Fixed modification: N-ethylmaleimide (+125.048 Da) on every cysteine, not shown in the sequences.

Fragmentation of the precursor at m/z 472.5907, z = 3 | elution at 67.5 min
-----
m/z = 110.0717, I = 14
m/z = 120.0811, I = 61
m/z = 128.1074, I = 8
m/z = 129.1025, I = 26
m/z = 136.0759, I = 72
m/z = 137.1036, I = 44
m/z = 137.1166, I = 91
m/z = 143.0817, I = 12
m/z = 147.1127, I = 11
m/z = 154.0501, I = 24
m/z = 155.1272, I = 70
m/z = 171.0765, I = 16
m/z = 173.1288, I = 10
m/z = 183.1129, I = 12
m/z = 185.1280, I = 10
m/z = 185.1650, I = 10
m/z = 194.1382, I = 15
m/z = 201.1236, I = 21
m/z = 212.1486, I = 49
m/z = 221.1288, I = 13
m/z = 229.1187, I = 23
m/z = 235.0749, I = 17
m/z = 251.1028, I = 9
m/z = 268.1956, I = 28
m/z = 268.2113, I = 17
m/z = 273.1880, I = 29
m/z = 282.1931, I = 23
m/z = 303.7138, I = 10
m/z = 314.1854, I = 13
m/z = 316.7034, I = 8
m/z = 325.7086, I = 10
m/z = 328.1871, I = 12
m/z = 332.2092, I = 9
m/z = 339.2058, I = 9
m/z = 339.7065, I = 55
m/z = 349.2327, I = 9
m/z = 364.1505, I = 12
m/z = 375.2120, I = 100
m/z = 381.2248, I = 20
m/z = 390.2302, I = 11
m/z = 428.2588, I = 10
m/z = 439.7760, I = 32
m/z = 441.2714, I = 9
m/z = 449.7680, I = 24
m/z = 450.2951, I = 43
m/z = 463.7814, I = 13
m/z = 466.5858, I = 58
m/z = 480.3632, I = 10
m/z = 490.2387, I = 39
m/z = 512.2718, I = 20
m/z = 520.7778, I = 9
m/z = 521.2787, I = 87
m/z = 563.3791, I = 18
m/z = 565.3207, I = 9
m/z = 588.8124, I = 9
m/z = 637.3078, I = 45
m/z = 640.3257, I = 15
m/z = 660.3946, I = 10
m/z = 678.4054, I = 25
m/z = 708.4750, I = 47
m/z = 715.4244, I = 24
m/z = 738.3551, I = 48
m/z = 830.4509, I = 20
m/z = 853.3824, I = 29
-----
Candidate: R[Label:13C(6)15N(4)]FK[Label:13C(6)15N(2)]LDTFDYGK[Label:13C(6)15N(2)] (99%)
Modified residues: a heavy SILAC label on R1, a heavy SILAC label on K3 and a heavy SILAC label on K11; Precursor error: +3.4 ppm; Matched intensity: 65%; Backbone bonds with an ion: 9 of 10; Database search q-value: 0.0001; From protein: ATPase family AAA domain-containing protein 3A homolog (bor, Q9VEX6); Order taken from the database: R1-F2
Annotated peaks:
immonium F: 120.0811
immonium Y: 136.0759
y1-H2O: 137.1166
y1: 155.1272
y2-H2O: 194.1382
internal-LD-CO: 201.1236
y2: 212.1486
internal-LD: 229.1187
b4-H2O^2: 273.1880
b4^2: 282.1931
b2: 314.1854
b5^2: 339.7065
internal-DTF: 364.1505
y3: 375.2120
b6-H2O^2: 381.2248
b6^2: 390.2302
b3: 450.2951
prec-H2O^3: 466.5858
y4: 490.2387
b8-H2O^2: 512.2718
b8^2: 521.2787
b4: 563.3791
y5: 637.3078
b5-H2O: 660.3946
b5: 678.4054
y6: 738.3551
y7: 853.3824

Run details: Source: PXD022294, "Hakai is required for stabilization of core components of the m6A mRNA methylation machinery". Taxonomy: Drosophila melanogaster. Conditions of this sample: strain: S2R+; material: cells; silac mix: Hakai knockdown (heavy) vs lacZ control knockdown (light), forward. Proteins were proteolysed with trypsin. Acquired on Q Exactive Plus with HCD.